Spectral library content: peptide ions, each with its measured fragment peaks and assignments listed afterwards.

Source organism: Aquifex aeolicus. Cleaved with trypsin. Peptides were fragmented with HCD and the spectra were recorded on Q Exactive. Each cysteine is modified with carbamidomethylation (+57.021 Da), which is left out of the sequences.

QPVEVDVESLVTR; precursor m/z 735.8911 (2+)
175.119 4 y1
181.097 3
201.124 5 int SL
208.108 11 b2-H2O
209.092 5 b2-NH3
215.138 3
227.102 4
229.118 19 int VE
276.167 3 y2
280.166 10
284.123 3
308.161 5 b3-NH3
328.187 3 int VEV
358.161 6
375.236 4 y3
409.206 5
437.203 17 b4-NH3
477.231 4
534.271 3
536.270 4 b5-NH3
548.268 6
575.351 10 y5
610.270 4
647.334 6
651.297 3 b6-NH3
704.393 17 y6
726.888 100 parent-H2O^2
746.401 4
789.461 3
803.462 14 y7
888.535 5
918.488 44 y8
932.531 9
972.493 3
1001.615 7
1017.556 21 y9
1029.519 4
1128.597 3 y10-H2O
1146.598 12 y10
1245.668 12 y11
Posterior probability: 99%

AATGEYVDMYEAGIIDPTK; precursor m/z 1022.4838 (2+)
159.076 8 int TG
235.143 7 int YV-CO
258.108 8 int EAG
263.138 7 int YV
283.140 11 b4-H2O
288.119 30 int TGE
293.113 8 int EY
341.146 7
345.213 78 y3
350.134 14 int GEY
359.156 10 int ATGE
378.166 8 int YVD
384.189 7
385.173 7
412.183 18 b5-H2O
430.194 23 b5
451.182 17 int TGEY
460.239 45 y4
548.233 9
565.263 9 a6
573.326 26 y5
575.244 18 b6-H2O
593.257 19 b6
665.285 7
667.241 7
674.313 14 b7-H2O
686.411 8 y6
692.327 8 b7
743.429 32 y7
780.321 11
789.340 7 b8-H2O
814.467 34 y8
943.506 36 y9
1106.573 46 y10
1237.612 37 y11
1320.660 7
1352.639 100 y12
1451.706 56 y13
1614.768 47 y14
1800.844 8 y16
Posterior probability: 99%

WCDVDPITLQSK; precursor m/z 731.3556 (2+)
159.091 85 W immonium
170.059 22
175.119 15
215.139 11
216.097 15
228.134 21
234.144 12 y2
244.092 31
247.089 12
333.192 18
347.118 17 b2
357.176 13
362.204 13 y3
427.230 16
445.120 13
462.146 13 b3
475.284 18 y4
520.265 31
540.313 13
568.792 12
576.335 20 y5
617.322 100
659.210 15
703.390 18
744.406 32
786.472 91 y7
808.400 32
830.427 11
857.483 23
901.486 48
902.476 29
921.478 36
976.487 18
1000.562 16 y9
1034.567 12
1087.536 20
1105.529 38
1115.595 48 y10
1218.612 17
1275.622 21 y11
Posterior probability: 99%

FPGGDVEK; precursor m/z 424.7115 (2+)
173.128 12
175.119 15
185.091 5
195.077 9
197.129 14
201.123 15
212.103 6 int PGG
215.138 11
217.134 13 a2
230.114 15
235.107 8
235.144 15
245.130 6 b2
246.180 14
258.145 7 y2-H2O
271.108 5
276.154 9 y2
327.129 14 int PGGD
351.176 100 y7^2
357.213 5 y3-H2O
374.173 9
375.222 11 y3
380.207 10
385.693 5
407.687 8
432.201 8
474.265 13
506.265 11
518.263 5
545.351 6
547.276 8 y5
555.240 8 int PGGDVE
588.294 32
604.293 49 y6
607.321 5
619.348 17
631.345 6
637.333 6
701.346 35 y7
730.381 7
Posterior probability: 99%

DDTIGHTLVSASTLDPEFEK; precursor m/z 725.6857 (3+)
159.076 9 int SA
187.144 10 int TI-CO
201.123 7
215.139 9 int TI
219.149 9
227.102 9 int PE
228.098 6
229.154 15
231.061 8 b2
243.134 6
270.108 10
288.118 14
332.109 9 b3
333.213 7
374.169 6 int PEF
413.204 6
423.224 15 y3
432.283 8
503.211 8 int PEFE
639.270 7 b6
649.318 100 y5
740.320 14 b7
764.346 38 y6
835.393 14 b8-H2O
853.403 25 b8
877.429 25 y7
904.397 7
921.548 12
952.474 29 b9
978.476 17 y8
1012.460 9
1021.493 17 b10-H2O
1039.506 8 b10
1050.582 13
1065.509 20 y9
1092.528 12 b11-H2O
1179.573 7 b12-H2O
1203.591 8
1223.571 11 y11
1278.695 8
Posterior probability: 99%